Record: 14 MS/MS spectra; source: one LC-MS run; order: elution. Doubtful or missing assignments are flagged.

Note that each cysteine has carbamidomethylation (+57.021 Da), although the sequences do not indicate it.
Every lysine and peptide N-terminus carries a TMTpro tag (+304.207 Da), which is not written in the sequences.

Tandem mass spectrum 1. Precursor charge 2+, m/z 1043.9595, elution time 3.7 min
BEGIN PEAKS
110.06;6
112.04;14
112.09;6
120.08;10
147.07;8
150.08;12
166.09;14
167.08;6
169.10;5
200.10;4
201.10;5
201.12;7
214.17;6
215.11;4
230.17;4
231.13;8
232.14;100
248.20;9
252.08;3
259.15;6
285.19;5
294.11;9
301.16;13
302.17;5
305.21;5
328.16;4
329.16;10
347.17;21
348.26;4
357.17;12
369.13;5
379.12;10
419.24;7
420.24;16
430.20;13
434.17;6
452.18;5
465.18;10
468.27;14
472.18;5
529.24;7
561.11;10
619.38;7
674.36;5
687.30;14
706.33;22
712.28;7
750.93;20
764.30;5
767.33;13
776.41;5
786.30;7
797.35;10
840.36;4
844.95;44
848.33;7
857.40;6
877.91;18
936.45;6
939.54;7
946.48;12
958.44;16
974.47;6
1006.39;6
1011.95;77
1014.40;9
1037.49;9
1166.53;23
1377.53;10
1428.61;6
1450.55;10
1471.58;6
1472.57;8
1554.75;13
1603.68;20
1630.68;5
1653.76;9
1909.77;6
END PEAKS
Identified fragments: 232.14 = y2 +GR, 347.17 = y3 +N(+0.98), 767.33 = y6 +ICM(+15.99), 420.24 = b1 +D, 776.41 = b4 +INE, 936.45 = b5 +C, 1166.53 = b7 +ET, 215.11 = y2-NH3, 430.20 = y4-CH4SO, 857.40 = y8-CH4SO, 958.44 = y9-CH4SO, 712.28 = y12-NH3^2, 1603.68 = y14-CH4SO, 619.38 = a3, 112.09 = R-NH3 immonium, 305.21 = intact tag
Interpretation: DINECETPGICM(+15.99)N(+0.98)GR
Certainty: long shot
Measured neutral mass: 2085.904 Da

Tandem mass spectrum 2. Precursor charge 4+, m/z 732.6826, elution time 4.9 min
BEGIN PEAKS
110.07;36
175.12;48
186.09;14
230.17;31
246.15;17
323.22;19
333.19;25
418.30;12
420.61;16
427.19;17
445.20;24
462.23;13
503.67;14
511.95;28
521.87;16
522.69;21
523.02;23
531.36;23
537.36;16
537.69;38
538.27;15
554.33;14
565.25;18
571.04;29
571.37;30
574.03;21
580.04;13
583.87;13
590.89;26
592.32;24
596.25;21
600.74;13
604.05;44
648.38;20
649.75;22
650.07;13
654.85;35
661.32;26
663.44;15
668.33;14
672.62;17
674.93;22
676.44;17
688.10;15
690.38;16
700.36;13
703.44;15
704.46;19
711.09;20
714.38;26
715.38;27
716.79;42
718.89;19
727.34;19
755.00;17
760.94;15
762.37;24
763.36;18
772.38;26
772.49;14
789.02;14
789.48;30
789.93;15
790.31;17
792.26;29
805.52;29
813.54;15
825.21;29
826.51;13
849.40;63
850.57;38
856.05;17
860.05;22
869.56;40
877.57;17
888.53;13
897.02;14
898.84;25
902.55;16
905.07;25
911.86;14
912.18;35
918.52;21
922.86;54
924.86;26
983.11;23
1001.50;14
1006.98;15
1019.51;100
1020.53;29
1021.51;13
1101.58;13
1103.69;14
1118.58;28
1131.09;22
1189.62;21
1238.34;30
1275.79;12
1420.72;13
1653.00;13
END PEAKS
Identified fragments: 175.12 = y1 +R, 333.19 = y3 +GT, 462.23 = y4 +E, 661.32 = y6 +QA, 762.37 = y7 +T, 849.40 = y8 +S, 1019.51 = y10 +GL, 1118.58 = y11 +V, 1189.62 = y12 +A, 755.00 = b5^2, 503.67 = b5^3, 805.52 = b6^2 +T, 537.36 = b6^3, 869.56 = b7^2 +Q, 580.04 = b7^3, 905.07 = b8^2 +A, 983.11 = b10^2 +VG, 445.20 = y4-NH3, 1001.50 = y10-H2O, 772.49 = KEPL internal, 537.69 = b6^3 iso1
Interpretation: KKEPLTQAVGLSTQAEGTR selected as M+1
Certainty: near certain
Monoisotopic mass: 2925.7069 Da | Measured neutral mass: 2926.701 Da (M+1 peak)

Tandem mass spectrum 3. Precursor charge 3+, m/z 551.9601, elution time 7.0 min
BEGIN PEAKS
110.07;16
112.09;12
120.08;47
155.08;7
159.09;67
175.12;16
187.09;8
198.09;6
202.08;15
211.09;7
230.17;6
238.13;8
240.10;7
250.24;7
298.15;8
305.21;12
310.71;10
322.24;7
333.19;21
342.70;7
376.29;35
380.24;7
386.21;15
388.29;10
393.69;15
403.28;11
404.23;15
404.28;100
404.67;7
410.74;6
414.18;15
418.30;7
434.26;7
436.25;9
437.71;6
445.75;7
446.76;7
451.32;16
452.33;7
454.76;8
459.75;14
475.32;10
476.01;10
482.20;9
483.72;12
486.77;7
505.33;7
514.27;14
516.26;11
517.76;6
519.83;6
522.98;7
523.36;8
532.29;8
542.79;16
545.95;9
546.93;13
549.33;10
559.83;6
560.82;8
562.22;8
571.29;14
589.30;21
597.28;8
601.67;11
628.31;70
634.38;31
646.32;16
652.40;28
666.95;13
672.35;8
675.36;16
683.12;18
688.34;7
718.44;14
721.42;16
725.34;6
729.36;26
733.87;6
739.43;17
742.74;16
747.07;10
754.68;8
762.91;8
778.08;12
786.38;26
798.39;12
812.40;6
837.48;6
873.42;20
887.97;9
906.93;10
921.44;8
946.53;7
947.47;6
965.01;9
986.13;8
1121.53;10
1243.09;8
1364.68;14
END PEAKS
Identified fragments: -
Interpretation: unassigned
Measured neutral mass: 1652.858 Da

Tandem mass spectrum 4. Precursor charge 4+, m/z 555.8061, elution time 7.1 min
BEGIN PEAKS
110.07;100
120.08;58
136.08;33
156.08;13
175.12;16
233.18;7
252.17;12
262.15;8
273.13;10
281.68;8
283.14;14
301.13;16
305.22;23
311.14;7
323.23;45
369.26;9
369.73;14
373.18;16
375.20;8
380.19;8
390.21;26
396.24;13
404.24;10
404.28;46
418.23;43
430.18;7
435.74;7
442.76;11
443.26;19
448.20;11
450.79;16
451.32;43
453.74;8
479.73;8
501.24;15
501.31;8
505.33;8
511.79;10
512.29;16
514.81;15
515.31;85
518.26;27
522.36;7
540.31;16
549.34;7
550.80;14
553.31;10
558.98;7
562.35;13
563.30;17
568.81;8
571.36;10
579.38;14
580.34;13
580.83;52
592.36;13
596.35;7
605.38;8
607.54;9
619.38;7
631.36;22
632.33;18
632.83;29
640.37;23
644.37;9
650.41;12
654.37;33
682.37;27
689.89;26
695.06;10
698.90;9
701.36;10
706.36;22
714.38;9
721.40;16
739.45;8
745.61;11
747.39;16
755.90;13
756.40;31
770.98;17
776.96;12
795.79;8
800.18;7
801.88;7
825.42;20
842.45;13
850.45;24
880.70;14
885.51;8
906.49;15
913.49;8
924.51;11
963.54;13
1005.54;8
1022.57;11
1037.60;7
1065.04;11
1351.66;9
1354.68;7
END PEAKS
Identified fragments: 175.12 = y1 +R, 262.15 = y2 +S, 390.21 = y3 +Q, 518.26 = y4 +Q, 631.36 = y5 +L, 714.38 = y6 +T(-18.01), 842.45 = y7 +Q, 913.49 = y8 +A, 369.26 = b1^2 +K, 450.79 = b2^2 +Y, 515.31 = b3^2 +E, 580.83 = b4^2 +M, 654.37 = b5^2 +F, 689.89 = b6^2 +A, 373.18 = y3-NH3, 501.24 = y4-NH3, 825.42 = y7-NH3, 120.08 = F immonium, 136.08 = Y immonium, 305.22 = intact tag
Interpretation: KYEMFAQT(-18.01)LQQSR
Certainty: very likely
Monoisotopic mass: 2219.2018 Da | Error: -2.9 ppm | Measured neutral mass: 2219.195 Da

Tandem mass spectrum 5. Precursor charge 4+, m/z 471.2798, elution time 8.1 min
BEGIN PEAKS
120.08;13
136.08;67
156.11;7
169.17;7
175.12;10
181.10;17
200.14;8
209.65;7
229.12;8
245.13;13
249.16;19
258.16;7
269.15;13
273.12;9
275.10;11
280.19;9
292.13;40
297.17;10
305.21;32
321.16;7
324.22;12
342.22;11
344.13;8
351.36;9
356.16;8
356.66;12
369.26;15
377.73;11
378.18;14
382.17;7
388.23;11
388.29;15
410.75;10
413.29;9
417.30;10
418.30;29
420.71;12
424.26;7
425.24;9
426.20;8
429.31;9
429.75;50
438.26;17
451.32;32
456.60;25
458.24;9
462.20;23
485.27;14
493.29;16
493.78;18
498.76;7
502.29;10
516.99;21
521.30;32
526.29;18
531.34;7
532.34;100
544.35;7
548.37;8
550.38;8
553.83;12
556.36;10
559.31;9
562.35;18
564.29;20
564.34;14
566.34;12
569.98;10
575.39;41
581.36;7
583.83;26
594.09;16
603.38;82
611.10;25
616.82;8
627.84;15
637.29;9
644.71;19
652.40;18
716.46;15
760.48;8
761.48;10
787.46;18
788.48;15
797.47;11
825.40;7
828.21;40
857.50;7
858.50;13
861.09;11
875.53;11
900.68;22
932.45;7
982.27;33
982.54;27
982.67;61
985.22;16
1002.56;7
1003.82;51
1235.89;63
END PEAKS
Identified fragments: 451.32 = y1 +K, 324.22 = y3^2 +LT(-18.01), 761.48 = y4 +N, 875.53 = y5 +N, 438.26 = y5^2, 502.29 = y6^2 +Q, 583.83 = y7^2 +Y, 418.30 = b1 +L, 532.34 = b2 +N, 603.38 = b3 +A, 716.46 = b4 +I, 857.50 = y5-H2O, 858.50 = y5-NH3, 429.75 = y5-NH3^2, 493.29 = y6-H2O^2, 493.78 = y6-NH3^2, 575.39 = a3, 136.08 = Y immonium, 305.21 = intact tag
Interpretation: LNAIYQNNLT(-18.01)K
Certainty: very likely
Monoisotopic mass: 1881.0969 Da | Error: -3.6 ppm | Measured neutral mass: 1881.090 Da

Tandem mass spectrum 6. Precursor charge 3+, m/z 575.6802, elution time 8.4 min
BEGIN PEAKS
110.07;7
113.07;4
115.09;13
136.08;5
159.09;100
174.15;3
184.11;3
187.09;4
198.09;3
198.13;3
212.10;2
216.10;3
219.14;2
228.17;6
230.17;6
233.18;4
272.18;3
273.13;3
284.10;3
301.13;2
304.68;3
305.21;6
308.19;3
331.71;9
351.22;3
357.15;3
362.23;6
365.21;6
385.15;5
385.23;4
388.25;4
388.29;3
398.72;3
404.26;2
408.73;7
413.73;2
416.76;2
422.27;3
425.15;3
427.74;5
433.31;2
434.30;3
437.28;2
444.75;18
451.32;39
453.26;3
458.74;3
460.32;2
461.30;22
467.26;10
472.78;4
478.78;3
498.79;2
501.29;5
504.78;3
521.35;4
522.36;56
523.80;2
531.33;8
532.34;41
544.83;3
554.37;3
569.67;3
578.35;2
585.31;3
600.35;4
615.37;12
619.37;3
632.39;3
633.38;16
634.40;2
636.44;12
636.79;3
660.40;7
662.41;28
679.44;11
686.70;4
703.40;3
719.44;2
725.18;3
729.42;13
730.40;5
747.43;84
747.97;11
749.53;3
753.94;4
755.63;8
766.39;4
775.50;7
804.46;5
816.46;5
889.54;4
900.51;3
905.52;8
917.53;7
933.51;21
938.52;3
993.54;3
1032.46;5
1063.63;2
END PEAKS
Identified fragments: 451.32 = y1 +K, 522.36 = y2 +A, 362.23 = b1 +G, 461.30 = b2 +V, 532.34 = b3 +A, 633.38 = b4 +T, 747.43 = b5 +N, 933.51 = b6 +W, 615.37 = b4-H2O, 729.42 = b5-H2O, 730.40 = b5-NH3, 433.31 = a2, 719.44 = a5, 905.52 = a6, 569.67 = parent-NH3^3, 198.09 = TN-H2O internal, 216.10 = TN internal, 273.13 = NW-CO internal, 301.13 = NW internal, 159.09 = W immonium, 305.21 = intact tag
Interpretation: GVATNWLRAK selected as M+1
Certainty: very likely
Monoisotopic mass: 1723.0390 Da | Measured neutral mass: 1724.019 Da (M+1 peak)

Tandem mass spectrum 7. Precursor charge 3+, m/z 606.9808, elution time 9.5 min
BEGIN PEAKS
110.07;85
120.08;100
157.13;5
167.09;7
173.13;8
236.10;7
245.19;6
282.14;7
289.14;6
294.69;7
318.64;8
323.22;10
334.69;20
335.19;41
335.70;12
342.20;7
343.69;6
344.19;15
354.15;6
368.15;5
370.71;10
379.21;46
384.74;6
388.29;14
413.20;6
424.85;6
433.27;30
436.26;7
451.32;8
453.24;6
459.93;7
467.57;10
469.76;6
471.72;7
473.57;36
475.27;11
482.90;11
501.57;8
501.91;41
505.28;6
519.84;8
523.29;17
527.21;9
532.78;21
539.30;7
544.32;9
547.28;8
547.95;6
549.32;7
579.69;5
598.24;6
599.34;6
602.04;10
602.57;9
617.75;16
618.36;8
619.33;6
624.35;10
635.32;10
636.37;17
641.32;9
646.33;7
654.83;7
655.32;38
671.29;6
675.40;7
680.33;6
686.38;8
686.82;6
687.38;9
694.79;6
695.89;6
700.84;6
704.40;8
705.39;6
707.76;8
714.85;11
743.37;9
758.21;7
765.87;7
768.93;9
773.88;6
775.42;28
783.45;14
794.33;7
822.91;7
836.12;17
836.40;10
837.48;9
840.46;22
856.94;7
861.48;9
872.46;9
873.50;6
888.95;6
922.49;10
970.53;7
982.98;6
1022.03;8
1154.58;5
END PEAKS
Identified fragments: 245.19 = y2 +LI, 624.35 = y7, 436.26 = b1 +M, 523.29 = b2 +S, 636.37 = b3 +I, 840.46 = b5 +FG, 532.78 = b7^2 +HS, 655.32 = b10^2 +MGG, 505.28 = b2-H2O, 618.36 = b3-H2O, 714.85 = b11-H2O^2, 379.21 = HGAL internal, 110.07 = H immonium, 120.08 = F immonium
Interpretation: MSIFGHSMGGHGALI
Certainty: near certain
Monoisotopic mass: 1817.9241 Da | Error: -2.0 ppm | Measured neutral mass: 1817.921 Da | Peptide ends: one end was not made by the enzyme

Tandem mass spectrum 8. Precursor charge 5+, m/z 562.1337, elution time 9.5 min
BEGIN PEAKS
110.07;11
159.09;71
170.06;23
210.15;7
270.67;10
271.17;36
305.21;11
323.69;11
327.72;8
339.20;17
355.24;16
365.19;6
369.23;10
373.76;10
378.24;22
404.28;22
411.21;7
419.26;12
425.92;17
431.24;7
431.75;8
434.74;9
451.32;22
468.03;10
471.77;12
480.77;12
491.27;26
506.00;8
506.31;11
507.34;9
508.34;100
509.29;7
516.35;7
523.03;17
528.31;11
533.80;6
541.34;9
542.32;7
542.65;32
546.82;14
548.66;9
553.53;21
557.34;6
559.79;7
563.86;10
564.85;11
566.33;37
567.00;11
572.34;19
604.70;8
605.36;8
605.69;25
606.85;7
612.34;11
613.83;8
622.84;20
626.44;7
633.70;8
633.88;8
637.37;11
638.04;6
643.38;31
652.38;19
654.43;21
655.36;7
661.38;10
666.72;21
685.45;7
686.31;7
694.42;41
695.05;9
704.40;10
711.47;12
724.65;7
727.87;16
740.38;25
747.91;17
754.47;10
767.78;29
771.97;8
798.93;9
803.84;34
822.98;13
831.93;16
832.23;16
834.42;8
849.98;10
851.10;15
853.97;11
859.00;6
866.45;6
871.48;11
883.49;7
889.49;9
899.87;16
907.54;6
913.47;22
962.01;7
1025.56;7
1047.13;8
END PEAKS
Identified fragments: 451.32 = y1 +K, 508.34 = y2 +G, 694.42 = y3 +W, 404.28 = b1 +V, 541.34 = b2 +H, 271.17 = b2^2, 654.43 = b3 +L, 327.72 = b3^2, 378.24 = b4^2 +T, 771.97 = b8^2, 548.66 = b9^3 +T, 572.34 = b10^3 +A, 907.54 = b11^2 +V, 605.36 = b11^3, 643.38 = b12^3 +N, 339.20 = y3-NH3^2, 369.23 = b4-H2O^2, 626.44 = a3, 889.49 = PEEKT internal, 110.07 = H immonium, 159.09 = W immonium, 305.21 = intact tag, 605.69 = b11^3 iso1
Interpretation: VHLTPEEKTAVNALWGK selected as M+1
Certainty: near certain
Monoisotopic mass: 2804.6370 Da | Measured neutral mass: 2805.632 Da (M+1 peak)

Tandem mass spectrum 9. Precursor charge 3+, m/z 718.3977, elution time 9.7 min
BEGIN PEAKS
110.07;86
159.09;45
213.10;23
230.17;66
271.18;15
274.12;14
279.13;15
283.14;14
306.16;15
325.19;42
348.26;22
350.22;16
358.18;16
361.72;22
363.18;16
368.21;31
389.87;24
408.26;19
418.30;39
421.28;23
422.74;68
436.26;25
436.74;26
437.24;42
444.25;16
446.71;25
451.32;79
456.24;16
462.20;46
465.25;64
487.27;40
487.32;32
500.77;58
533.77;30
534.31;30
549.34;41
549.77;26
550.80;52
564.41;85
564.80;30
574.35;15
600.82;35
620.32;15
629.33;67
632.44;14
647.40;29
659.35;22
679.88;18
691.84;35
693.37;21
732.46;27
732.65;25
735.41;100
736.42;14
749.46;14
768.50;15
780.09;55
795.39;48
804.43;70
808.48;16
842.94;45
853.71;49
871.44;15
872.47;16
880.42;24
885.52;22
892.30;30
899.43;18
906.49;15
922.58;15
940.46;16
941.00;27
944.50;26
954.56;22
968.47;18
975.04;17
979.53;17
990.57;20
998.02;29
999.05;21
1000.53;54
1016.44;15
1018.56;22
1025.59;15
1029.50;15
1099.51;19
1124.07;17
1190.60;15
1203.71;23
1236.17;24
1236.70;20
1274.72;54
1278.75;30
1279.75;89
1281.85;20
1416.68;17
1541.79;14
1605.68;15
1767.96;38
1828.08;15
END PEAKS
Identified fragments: 451.32 = y1 +K, 564.41 = y2 +L, 954.56 = y6, 1025.59 = y7 +A, 436.26 = b1 +M, 549.34 = b2 +L, 735.41 = b3 +W, 872.47 = b4 +H, 436.74 = b4^2, 465.25 = b5^2 +G, 1000.53 = b6 +A, 500.77 = b6^2, 564.80 = b7^2 +Q, 795.39 = b12^2, 808.48 = y4-H2O, 456.24 = b5-H2O^2, 620.32 = b9-NH3^2, 842.94 = b13-H2O^2, 408.26 = a1, 110.07 = H immonium, 159.09 = W immonium
Interpretation: MLWHGAQAGAFDLK
Certainty: near certain
Monoisotopic mass: 2152.1749 Da | Error: -1.7 ppm | Measured neutral mass: 2152.171 Da | Peptide ends: one end was not made by the enzyme

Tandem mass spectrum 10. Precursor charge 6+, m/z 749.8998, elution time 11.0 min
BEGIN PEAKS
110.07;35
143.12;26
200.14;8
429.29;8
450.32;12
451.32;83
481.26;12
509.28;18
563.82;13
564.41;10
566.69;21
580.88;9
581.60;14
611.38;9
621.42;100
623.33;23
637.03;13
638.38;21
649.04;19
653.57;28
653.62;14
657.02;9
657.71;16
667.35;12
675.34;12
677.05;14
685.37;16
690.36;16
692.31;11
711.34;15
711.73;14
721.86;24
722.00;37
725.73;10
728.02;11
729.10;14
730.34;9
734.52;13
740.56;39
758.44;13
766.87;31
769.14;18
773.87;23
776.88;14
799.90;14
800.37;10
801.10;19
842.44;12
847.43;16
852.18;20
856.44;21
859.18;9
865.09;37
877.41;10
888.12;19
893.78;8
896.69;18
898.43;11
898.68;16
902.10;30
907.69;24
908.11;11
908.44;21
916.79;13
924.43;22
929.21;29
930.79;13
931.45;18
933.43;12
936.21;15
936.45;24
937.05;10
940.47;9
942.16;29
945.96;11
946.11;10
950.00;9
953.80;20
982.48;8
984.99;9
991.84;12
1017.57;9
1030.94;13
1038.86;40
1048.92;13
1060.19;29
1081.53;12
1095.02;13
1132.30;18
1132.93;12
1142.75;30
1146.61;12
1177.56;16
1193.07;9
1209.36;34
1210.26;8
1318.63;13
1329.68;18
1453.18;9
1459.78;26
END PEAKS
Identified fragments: 451.32 = y1 +K, 564.41 = y2 +L, 621.42 = y3 +G, 734.52 = y4 +L, 638.38 = b3 +SFV, 1017.57 = b6 +HLE, 509.28 = b6^2, 623.33 = b8^2 +PM, 799.90 = b11^2 +SHE, 856.44 = b12^2 +L, 984.99 = b14^2 +PC, 847.43 = b12-H2O^2, 110.07 = H immonium
Interpretation: SFVHLEPMSHELPCGHTQTVQAHYILNGGTLLGLK selected as M+1
Certainty: very likely
Monoisotopic mass: 4492.3645 Da | Measured neutral mass: 4493.355 Da (M+1 peak)

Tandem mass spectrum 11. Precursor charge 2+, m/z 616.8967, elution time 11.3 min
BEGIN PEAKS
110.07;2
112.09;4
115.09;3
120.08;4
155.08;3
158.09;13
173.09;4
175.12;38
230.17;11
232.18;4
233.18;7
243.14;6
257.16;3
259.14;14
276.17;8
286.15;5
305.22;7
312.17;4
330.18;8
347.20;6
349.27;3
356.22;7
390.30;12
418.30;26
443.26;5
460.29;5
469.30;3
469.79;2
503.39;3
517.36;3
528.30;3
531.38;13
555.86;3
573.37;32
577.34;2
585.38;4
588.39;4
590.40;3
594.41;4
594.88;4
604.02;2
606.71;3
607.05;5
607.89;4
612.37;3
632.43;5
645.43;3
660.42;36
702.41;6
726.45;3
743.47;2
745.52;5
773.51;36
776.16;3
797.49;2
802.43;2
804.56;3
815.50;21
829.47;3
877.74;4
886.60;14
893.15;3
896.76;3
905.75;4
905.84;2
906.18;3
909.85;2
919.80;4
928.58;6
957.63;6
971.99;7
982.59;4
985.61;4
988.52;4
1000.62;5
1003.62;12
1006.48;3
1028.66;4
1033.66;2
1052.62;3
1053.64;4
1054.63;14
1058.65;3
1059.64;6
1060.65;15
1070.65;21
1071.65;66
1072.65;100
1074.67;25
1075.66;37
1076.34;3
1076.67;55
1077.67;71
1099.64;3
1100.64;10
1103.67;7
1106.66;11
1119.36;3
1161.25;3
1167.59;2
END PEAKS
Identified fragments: 175.12 = y1 +R, 276.17 = y2 +T, 347.20 = y3 +A, 460.29 = y4 +L, 573.37 = y5 +I, 702.41 = y6 +E, 815.50 = y7 +I, 418.30 = b1 +L, 531.38 = b2 +I, 660.42 = b3 +E, 773.51 = b4 +I, 886.60 = b5 +L, 957.63 = b6 +A, 158.09 = y1-NH3, 259.14 = y2-NH3, 330.18 = y3-NH3, 443.26 = y4-NH3, 797.49 = y7-H2O, 390.30 = a1, 503.39 = a2, 632.43 = a3, 745.52 = a4, 607.89 = parent-H2O^2, 356.22 = IEI internal, 469.30 = IEIL internal, 112.09 = R-NH3 immonium, 305.22 = intact tag
Interpretation: LIEILATR
Certainty: near certain
Monoisotopic mass: 1231.7825 Da | Error: -2.9 ppm | Measured neutral mass: 1231.779 Da | Peptide ends: one end was not made by the enzyme

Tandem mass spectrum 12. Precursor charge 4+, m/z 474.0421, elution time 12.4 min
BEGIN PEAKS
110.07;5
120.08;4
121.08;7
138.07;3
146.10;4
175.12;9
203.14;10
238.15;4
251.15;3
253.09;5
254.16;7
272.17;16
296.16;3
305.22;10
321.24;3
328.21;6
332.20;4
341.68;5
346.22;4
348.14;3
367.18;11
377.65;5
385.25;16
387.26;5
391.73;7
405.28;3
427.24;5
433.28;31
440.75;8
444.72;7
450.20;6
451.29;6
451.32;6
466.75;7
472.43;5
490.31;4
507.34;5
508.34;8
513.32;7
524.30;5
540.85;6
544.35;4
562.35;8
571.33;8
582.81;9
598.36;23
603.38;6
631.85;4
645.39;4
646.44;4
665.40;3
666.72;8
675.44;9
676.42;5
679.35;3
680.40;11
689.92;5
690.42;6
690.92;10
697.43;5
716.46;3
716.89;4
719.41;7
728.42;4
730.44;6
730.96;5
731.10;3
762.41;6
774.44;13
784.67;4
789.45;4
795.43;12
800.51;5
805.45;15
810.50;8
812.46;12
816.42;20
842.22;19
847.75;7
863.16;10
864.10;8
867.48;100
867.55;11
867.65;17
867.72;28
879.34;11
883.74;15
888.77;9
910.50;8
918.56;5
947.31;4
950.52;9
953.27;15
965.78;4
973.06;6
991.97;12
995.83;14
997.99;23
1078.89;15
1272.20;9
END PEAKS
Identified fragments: 175.12 = y1 +R, 272.17 = y2 +P, 385.25 = y3 +I, 513.32 = y4 +Q, 697.43 = y6 +AI, 812.46 = y7 +D, 433.28 = b1 +Q, 603.38 = b3 +LG, 716.46 = b4 +L, 689.92 = b10^2, 810.50 = b12^2 +QI, 680.40 = y6-NH3, 795.43 = y7-NH3, 466.75 = y8-NH3^2, 405.28 = a1, 110.07 = H immonium, 305.22 = intact tag, 690.42 = b10^2 iso1, 690.92 = b10^2 iso2
Interpretation: QLGLLLHDAIQIPR selected as M+2
Certainty: near certain
Monoisotopic mass: 1890.1376 Da | Measured neutral mass: 1892.139 Da (M+2 peak)

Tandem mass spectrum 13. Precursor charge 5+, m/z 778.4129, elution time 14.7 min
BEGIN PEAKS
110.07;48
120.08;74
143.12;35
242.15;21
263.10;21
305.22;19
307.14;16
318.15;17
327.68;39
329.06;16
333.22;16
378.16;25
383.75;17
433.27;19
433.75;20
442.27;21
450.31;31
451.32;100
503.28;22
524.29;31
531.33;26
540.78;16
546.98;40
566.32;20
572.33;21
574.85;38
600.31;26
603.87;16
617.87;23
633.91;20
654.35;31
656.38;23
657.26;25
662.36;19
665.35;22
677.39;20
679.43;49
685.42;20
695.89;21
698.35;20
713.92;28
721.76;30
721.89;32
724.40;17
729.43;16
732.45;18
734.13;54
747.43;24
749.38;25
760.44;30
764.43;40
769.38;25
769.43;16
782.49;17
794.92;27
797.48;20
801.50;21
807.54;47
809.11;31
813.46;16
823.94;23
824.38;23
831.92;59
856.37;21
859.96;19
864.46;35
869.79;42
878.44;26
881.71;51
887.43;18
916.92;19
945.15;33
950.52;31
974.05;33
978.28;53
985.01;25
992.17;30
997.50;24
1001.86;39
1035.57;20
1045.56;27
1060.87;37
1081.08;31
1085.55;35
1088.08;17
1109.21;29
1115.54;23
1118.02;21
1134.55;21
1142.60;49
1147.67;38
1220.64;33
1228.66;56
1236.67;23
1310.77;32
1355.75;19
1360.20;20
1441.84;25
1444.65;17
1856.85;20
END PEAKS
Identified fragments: -
Interpretation: unidentified
Measured neutral mass: 3887.028 Da

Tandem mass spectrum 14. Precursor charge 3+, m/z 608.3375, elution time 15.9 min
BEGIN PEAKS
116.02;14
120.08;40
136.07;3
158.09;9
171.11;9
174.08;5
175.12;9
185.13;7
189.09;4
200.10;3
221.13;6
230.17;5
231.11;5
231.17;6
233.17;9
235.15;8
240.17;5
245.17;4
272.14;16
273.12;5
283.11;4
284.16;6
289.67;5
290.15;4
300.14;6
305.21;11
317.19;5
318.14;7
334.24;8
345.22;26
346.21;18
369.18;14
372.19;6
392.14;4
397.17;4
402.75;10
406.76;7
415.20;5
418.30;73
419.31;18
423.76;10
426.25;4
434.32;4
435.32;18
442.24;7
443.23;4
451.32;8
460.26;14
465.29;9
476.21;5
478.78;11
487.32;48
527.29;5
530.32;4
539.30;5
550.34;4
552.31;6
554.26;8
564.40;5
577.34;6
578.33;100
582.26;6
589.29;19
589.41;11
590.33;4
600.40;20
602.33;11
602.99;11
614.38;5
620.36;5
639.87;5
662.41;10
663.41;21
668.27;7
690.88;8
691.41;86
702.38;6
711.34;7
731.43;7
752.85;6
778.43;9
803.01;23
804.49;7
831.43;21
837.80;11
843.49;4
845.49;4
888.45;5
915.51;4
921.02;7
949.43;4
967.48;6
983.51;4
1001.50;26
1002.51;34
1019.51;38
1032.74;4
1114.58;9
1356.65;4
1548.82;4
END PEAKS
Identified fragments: -
Interpretation: unidentified
Measured neutral mass: 1821.991 Da

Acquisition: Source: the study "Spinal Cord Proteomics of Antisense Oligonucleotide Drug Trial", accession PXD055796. The sample is from Homo sapiens. The peptides result from digestion with trypsin. For these measurements the instrument was Orbitrap Astral and fragmentation was done by HCD.